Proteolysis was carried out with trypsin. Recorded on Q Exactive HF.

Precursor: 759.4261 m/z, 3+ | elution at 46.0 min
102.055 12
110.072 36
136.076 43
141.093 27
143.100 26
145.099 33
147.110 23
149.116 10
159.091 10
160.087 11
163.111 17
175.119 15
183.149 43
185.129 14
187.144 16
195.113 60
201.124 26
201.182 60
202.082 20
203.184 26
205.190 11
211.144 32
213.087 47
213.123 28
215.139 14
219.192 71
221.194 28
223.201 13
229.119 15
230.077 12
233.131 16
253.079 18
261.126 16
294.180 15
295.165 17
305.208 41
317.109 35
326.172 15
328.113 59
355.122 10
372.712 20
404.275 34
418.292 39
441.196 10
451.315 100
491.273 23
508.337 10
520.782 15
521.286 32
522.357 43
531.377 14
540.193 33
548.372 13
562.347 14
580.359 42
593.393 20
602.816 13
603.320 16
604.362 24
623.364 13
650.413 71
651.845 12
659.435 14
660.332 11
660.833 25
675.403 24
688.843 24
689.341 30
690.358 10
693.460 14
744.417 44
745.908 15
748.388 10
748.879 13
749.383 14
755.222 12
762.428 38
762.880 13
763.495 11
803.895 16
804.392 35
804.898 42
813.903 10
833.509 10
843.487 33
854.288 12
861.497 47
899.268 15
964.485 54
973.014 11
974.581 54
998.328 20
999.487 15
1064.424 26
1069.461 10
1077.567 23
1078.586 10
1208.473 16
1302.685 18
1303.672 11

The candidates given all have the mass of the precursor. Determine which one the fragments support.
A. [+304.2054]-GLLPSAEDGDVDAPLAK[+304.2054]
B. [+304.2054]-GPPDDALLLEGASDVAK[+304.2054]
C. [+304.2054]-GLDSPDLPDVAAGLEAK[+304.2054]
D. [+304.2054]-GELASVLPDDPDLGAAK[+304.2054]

D
The matched b and y ions number 2 for A, 2 for B, 2 for C and 14 for D.

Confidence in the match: 99%
Annotation: 102.06 [immonium E]; 326.17 [int(LPD)]; 328.11 [int(PDD)]; 441.20 [int(LPDD)]; 451.32 [y1+]; 491.27 [b2+]; 522.36 [y2+]; 540.19 [int(PDDPD)]; 593.39 [y3+]; 603.32 [y9++]; 604.36 [b3+]; 650.41 [y4+]; 651.85 [y10++]; 675.40 [b4+]; 744.42 [b5-H2O+]; 762.43 [b5+]; 763.50 [y5+]; 843.49 [b6-H2O+]; 861.50 [b6+]; 974.58 [b7+]; 1302.69 [y10+]